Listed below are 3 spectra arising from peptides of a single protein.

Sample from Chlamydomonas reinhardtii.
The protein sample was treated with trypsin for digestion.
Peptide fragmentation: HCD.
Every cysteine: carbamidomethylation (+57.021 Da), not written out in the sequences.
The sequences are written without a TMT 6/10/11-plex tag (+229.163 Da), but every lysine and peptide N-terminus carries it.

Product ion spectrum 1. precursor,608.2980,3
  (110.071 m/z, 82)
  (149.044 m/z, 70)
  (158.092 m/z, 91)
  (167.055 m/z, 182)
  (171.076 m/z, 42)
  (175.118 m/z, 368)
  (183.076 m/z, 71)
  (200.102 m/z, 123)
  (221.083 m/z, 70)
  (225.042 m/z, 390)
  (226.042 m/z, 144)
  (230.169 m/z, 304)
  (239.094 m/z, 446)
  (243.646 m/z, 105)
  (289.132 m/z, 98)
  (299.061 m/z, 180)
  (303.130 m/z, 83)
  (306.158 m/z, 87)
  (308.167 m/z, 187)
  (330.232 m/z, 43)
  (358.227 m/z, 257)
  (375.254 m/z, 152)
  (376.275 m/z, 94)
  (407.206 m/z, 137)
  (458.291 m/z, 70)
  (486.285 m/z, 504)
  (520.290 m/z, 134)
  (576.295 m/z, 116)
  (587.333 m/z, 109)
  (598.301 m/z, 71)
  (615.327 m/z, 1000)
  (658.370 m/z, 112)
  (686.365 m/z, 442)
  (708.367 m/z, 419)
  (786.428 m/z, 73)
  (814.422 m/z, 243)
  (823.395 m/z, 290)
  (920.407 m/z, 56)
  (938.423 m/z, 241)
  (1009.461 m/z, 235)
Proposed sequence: QQEAQADDTSLTMR
Match confidence: 99%
Peak labels:
  (110.071 m/z, 82) ?
  (149.044 m/z, 70) ?
  (158.092 m/z, 91) y1-NH3
  (167.055 m/z, 182) ?
  (171.076 m/z, 42) ?
  (175.118 m/z, 368) y1
  (183.076 m/z, 71) ?
  (200.102 m/z, 123) internal AQ
  (221.083 m/z, 70) ?
  (225.042 m/z, 390) ?
  (226.042 m/z, 144) ?
  (230.169 m/z, 304) intact tag
  (239.094 m/z, 446) ?
  (243.646 m/z, 105) ?
  (289.132 m/z, 98) y2-NH3
  (299.061 m/z, 180) ?
  (303.130 m/z, 83) ?
  (306.158 m/z, 87) y2
  (308.167 m/z, 187) ?
  (330.232 m/z, 43) a1
  (358.227 m/z, 257) b1
  (375.254 m/z, 152) ?
  (376.275 m/z, 94) ?
  (407.206 m/z, 137) y3
  (458.291 m/z, 70) a2
  (486.285 m/z, 504) b2
  (520.290 m/z, 134) y4
  (576.295 m/z, 116) ?
  (587.333 m/z, 109) a3
  (598.301 m/z, 71) b3-NH3
  (615.327 m/z, 1000) b3
  (658.370 m/z, 112) a4
  (686.365 m/z, 442) b4
  (708.367 m/z, 419) y6
  (786.428 m/z, 73) a5
  (814.422 m/z, 243) b5
  (823.395 m/z, 290) y7
  (920.407 m/z, 56) y8-H2O
  (938.423 m/z, 241) y8
  (1009.461 m/z, 235) y9

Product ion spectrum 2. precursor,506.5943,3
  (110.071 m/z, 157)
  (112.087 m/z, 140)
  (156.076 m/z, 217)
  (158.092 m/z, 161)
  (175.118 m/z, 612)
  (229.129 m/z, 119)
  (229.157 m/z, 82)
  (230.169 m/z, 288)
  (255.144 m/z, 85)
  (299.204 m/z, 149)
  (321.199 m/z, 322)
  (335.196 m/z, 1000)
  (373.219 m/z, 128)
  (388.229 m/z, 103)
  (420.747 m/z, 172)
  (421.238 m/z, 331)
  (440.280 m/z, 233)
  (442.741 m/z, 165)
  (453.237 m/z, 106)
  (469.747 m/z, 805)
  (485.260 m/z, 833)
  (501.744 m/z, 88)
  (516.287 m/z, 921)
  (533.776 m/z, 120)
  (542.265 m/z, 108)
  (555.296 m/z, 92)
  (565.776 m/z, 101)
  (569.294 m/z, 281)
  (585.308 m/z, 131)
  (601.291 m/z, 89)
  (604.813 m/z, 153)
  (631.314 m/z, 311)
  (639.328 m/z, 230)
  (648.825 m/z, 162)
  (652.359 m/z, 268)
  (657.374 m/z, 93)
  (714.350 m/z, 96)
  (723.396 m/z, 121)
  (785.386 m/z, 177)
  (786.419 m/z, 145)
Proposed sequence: ARPDAM[+15.9949]DGAAAAR
Match confidence: 99%
Peak labels:
  (110.071 m/z, 157) ?
  (112.087 m/z, 140) Imm-R-NH3
  (156.076 m/z, 217) ?
  (158.092 m/z, 161) y1-NH3
  (175.118 m/z, 612) y1
  (229.129 m/z, 119) y2-NH3
  (229.157 m/z, 82) b2²⁺
  (230.169 m/z, 288) intact tag
  (255.144 m/z, 85) ?
  (299.204 m/z, 149) ?
  (321.199 m/z, 322) ?
  (335.196 m/z, 1000) b4²⁺
  (373.219 m/z, 128) ?
  (388.229 m/z, 103) y4
  (420.747 m/z, 172) ?
  (421.238 m/z, 331) ?
  (440.280 m/z, 233) b2-NH3
  (442.741 m/z, 165) ?
  (453.237 m/z, 106) ?
  (469.747 m/z, 805) ?
  (485.260 m/z, 833) precursor-CH4SO³⁺
  (501.744 m/z, 88) b7²⁺
  (516.287 m/z, 921) y6
  (533.776 m/z, 120) ?
  (542.265 m/z, 108) ?
  (555.296 m/z, 92) ?
  (565.776 m/z, 101) b9²⁺
  (569.294 m/z, 281) ?
  (585.308 m/z, 131) ?
  (601.291 m/z, 89) b10²⁺
  (604.813 m/z, 153) ?
  (631.314 m/z, 311) y7
  (639.328 m/z, 230) ?
  (648.825 m/z, 162) ?
  (652.359 m/z, 268) b4-NH3
  (657.374 m/z, 93) ?
  (714.350 m/z, 96) y8-CH4SO
  (723.396 m/z, 121) b5-NH3
  (785.386 m/z, 177) y9-CH4SO
  (786.419 m/z, 145) ?

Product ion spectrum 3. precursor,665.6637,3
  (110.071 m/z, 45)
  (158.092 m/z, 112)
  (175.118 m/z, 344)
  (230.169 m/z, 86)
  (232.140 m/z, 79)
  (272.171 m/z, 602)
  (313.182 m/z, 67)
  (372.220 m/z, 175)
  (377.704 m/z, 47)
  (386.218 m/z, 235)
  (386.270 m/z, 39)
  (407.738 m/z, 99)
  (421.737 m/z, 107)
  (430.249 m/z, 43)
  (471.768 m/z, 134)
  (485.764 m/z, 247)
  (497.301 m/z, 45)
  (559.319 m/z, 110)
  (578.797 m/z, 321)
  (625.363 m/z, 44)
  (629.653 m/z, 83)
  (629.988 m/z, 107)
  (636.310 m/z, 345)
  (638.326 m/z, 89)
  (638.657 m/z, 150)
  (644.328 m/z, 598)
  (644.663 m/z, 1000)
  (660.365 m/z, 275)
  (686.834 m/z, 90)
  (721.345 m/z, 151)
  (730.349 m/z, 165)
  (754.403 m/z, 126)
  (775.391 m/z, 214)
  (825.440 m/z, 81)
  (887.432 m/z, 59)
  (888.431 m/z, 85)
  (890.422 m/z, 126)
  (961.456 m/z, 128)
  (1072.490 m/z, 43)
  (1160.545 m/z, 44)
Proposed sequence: RQQEAQADDTSLTM[+15.9949]R
Match confidence: 99%
Peak labels:
  (110.071 m/z, 45) ?
  (158.092 m/z, 112) y1-NH3
  (175.118 m/z, 344) y1
  (230.169 m/z, 86) intact tag
  (232.140 m/z, 79) ?
  (272.171 m/z, 602) ?
  (313.182 m/z, 67) b3-NH3²⁺
  (372.220 m/z, 175) ?
  (377.704 m/z, 47) b4-NH3²⁺
  (386.218 m/z, 235) b4²⁺
  (386.270 m/z, 39) b1
  (407.738 m/z, 99) ?
  (421.737 m/z, 107) b5²⁺
  (430.249 m/z, 43) ?
  (471.768 m/z, 134) ?
  (485.764 m/z, 247) b6²⁺
  (497.301 m/z, 45) b2-NH3
  (559.319 m/z, 110) y5-CH4SO
  (578.797 m/z, 321) b8²⁺
  (625.363 m/z, 44) b3-NH3
  (629.653 m/z, 83) ?
  (629.988 m/z, 107) ?
  (636.310 m/z, 345) b9²⁺
  (638.326 m/z, 89) ?
  (638.657 m/z, 150) ?
  (644.328 m/z, 598) precursor-CH4SO³⁺
  (644.663 m/z, 1000) precursor-CH4SO³⁺ M+1
  (660.365 m/z, 275) y6-CH4SO
  (686.834 m/z, 90) b10²⁺
  (721.345 m/z, 151) b11-H2O²⁺
  (730.349 m/z, 165) b11²⁺
  (754.403 m/z, 126) b4-NH3
  (775.391 m/z, 214) y7-CH4SO
  (825.440 m/z, 81) b5-NH3
  (887.432 m/z, 59) ?
  (888.431 m/z, 85) ?
  (890.422 m/z, 126) y8-CH4SO
  (961.456 m/z, 128) y9-CH4SO
  (1072.490 m/z, 43) ?
  (1160.545 m/z, 44) y11-CH4SO

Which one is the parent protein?
SAM domain-containing protein (CHLRE_16g687966v5, A0A2K3CW66).

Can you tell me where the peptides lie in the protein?
RQQEAQADDTSLTMR (194-208), QQEAQADDTSLTMR (195-208), ARPDAMDGAAAAR (362-374).

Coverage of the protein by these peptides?
Coverage = 28/1307 residues = 2%.